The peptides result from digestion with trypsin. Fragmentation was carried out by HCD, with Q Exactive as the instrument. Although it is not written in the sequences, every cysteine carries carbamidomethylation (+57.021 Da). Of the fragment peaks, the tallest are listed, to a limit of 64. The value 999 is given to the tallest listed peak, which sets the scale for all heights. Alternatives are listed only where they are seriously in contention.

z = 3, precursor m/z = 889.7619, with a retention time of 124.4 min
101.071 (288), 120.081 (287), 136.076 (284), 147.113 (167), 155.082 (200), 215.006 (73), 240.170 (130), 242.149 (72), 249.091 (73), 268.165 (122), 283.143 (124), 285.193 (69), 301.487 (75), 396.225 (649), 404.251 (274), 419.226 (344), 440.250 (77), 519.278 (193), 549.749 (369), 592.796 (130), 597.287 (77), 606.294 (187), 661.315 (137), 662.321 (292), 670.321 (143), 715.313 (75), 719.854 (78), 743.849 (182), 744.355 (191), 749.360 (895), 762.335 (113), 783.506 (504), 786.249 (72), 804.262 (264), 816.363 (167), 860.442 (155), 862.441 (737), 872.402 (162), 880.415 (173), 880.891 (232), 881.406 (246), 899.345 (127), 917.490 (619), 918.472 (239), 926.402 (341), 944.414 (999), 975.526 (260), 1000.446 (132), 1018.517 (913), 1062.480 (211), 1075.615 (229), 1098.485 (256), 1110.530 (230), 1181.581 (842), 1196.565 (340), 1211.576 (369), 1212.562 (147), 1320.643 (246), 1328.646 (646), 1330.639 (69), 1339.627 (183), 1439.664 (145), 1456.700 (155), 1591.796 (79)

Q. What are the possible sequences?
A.
- TM(ox)EVHTTQPGLQFYTGNNLDGSLK [almost certain, 99%]

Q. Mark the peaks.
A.
Imm-Q	101.071
Imm-F	120.081
Imm-Y	136.076
y1	147.113
internal-PG	155.082
internal-LQ	242.149
b2	249.091
internal-PGL	268.165
internal-QPGL	396.225
y4	404.251
y5	519.278
b10 2+	549.749
b11-H2O 2+	597.287
b11 2+	606.294
b12-H2O 2+	661.315
b12 2+	670.321
b6	715.313
y13-H2O 2+	719.854
b13 2+	743.849
b13 2+ isotope	744.355
b7	816.363
y8	860.442
y16 2+	862.441
b8-CH4SO	880.415
b8-H2O	926.402
b8	944.414
y10	1018.517
b10	1098.485
y11	1181.581
b11	1211.576
y12	1328.646
b12	1339.627
y13-NH3	1439.664
y13	1456.700

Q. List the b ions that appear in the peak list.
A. b2, b6, b7, b8, b10, b11, b12 and b13.